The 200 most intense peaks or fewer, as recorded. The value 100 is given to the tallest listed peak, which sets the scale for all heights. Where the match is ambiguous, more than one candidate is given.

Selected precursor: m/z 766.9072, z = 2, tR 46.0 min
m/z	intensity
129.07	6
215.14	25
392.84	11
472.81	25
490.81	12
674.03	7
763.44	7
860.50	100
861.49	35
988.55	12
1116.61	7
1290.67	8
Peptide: EISSQQPLSFQLR
Estimated confidence: 90%
Other candidates: nothing close
PTMs: none; Elemental formula: C67H109N19O22; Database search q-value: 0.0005; Residues the ladder does not order: E1-I2, L8-R13
Fragment assignments: 215.14 a2, 763.44 y6, 860.50 y7, 988.55 y8, 1116.61 y9, 1290.67 y11

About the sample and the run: Sample: Xenopus laevis. Protein digestion was performed with trypsin. Spectra from Q Exactive Plus.